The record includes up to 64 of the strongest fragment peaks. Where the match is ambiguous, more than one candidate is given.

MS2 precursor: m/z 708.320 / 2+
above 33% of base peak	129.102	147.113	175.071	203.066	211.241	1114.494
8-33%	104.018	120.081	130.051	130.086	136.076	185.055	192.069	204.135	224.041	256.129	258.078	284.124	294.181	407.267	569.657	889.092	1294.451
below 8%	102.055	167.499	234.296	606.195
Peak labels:
147.113	y1 +K
294.181	y2 +F
407.267	y3 +I
1114.494	y9
203.066	b2 +DS
129.102	y1-H2O
130.086	y1-NH3
185.055	b2-H2O
284.124	b3-H2O
175.071	a2
102.055	Imm-E
120.081	Imm-F
136.076	Imm-Y
Peptide call: DSVGDDQYEIFK (90%)
PTMs: none | Calculated mass: 1414.6252 Da | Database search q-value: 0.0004 | Source protein: Lysine--tRNA ligase (lysS, P37477) | Protein positions: 99-110 | Residues whose order the peaks leave open: D1-S2, G4-E9

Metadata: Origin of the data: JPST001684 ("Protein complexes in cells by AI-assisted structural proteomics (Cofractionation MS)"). The specimen is from Bacillus subtilis subsp. subtilis str. 168. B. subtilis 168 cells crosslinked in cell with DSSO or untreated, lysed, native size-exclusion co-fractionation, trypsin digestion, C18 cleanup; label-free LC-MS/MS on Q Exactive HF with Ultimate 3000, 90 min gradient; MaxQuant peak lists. Recorded for this sample: strain: 168. Digestion: trypsin.